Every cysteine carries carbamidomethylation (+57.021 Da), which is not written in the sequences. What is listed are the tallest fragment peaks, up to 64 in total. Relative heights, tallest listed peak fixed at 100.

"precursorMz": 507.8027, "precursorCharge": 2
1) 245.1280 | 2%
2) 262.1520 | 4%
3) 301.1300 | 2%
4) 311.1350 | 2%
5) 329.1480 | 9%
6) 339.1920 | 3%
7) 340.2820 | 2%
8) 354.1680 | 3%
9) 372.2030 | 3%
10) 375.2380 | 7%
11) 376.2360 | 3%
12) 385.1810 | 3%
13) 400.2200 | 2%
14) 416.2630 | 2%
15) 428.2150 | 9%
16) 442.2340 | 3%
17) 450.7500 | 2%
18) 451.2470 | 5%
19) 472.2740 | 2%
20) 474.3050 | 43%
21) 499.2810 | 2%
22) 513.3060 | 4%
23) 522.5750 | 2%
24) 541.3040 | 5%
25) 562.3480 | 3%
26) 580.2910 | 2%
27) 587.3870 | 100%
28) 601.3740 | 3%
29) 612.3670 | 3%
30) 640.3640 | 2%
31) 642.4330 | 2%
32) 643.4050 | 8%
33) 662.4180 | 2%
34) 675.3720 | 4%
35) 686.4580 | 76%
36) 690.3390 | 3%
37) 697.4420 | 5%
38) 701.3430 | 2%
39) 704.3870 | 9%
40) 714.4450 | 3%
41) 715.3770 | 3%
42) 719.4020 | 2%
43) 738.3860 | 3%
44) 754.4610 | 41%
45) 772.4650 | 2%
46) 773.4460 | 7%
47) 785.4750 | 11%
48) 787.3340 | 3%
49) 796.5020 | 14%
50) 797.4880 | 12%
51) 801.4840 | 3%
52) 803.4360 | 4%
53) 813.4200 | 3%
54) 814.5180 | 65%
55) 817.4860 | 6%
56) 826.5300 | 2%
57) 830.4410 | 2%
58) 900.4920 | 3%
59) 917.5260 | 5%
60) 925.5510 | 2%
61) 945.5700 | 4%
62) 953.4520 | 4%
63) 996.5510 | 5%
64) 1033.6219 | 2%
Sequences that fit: {"AEQVLVLSR": "99%"}
Mods: none
Monoisotopic mass: 1013.5869 Da
Matched intensity: 65%
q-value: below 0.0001
Order taken from the database: S8-R9
Peak annotations: 245.1280: y2-NH3, 262.1520: y2, 311.1350: b3-H2O, 329.1480: b3, 375.2380: y3, 400.2200: a4, 428.2150: b4, 472.2740: y8(2+), 474.3050: y4, 499.2810: parent-NH3(2+), 513.3060: a5, 541.3040: b5, 587.3870: y5, 640.3640: b6, 686.4580: y6, 796.5020: y7-H2O, 797.4880: y7-NH3, 814.5180: y7, 925.5510: y8-H2O

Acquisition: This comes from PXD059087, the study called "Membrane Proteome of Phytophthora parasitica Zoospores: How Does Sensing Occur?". Biological source: Phytophthora nicotianae. Sample details: material: zoospore flagella membrane fraction; time: zoospore stage; medium: V8 liquid medium, then 2% water agar for 7 days, zoospores released in water; extract: membrane-enriched (Mem-PER), SDS-PAGE gel band in-gel tryptic digest. Digestion was done with trypsin. The experiment used timsTOF Pro as its mass spectrometer.